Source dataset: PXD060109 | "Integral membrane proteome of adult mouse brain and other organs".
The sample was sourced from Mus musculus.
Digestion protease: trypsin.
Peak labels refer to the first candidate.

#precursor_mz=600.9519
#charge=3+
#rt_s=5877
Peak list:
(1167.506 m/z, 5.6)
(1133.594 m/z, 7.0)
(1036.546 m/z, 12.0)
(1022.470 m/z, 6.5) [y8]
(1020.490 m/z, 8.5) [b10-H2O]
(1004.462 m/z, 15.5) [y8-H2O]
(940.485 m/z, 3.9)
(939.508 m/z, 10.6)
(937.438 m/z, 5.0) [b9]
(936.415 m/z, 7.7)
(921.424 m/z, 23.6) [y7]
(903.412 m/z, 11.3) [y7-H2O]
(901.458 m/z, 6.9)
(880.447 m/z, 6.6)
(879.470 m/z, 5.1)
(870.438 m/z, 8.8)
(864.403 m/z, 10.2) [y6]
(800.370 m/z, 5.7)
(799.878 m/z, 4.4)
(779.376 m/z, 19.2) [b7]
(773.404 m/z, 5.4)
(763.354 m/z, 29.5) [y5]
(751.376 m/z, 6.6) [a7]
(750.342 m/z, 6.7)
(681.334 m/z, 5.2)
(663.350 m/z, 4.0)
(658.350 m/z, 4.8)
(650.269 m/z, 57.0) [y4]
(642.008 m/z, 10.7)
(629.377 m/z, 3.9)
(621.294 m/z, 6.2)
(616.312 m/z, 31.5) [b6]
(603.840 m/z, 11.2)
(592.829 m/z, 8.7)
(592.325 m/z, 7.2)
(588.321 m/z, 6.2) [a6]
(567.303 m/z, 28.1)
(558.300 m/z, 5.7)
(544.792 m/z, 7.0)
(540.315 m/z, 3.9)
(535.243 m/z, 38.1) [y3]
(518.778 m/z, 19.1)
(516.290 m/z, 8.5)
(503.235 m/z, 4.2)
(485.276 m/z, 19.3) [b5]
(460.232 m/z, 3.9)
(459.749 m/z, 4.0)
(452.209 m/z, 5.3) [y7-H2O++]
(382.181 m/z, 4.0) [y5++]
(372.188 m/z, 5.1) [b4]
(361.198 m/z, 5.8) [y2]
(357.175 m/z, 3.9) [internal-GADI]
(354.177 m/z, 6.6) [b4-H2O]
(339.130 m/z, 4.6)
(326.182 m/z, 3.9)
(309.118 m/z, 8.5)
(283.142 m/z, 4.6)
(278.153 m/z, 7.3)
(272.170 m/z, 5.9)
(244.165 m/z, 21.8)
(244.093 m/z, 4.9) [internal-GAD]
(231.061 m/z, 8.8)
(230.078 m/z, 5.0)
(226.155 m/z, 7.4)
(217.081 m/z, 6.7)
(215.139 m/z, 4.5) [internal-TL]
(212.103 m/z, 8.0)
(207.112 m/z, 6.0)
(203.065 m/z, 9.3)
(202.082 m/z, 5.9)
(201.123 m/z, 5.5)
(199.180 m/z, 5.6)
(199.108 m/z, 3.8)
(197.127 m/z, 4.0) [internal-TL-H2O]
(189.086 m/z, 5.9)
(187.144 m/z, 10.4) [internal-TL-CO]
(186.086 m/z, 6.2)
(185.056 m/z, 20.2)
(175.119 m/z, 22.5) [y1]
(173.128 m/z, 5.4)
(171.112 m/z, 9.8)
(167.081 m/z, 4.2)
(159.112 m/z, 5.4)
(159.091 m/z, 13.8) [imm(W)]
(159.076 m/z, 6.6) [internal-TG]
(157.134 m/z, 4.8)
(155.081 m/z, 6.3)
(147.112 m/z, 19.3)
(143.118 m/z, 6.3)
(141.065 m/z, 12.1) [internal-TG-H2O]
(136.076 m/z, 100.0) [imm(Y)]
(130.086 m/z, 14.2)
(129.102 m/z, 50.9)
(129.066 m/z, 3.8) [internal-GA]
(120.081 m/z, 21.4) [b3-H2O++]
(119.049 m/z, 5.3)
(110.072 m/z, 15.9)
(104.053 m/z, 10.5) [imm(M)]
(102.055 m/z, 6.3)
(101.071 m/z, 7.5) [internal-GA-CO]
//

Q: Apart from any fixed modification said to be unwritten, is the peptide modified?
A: Yes, namely propionamide on C13.

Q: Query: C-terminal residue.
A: R (arginine).

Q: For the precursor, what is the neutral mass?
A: Mass (neutral) 1799.834 Da, computed as (m/z − 1.00728) × 3.

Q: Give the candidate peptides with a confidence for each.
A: KGADIMYTGTLDC[+71.0371]WR [probable, 90%]

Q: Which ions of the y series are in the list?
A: y1, y2, y3, y4, y5, y6, y7 and y8.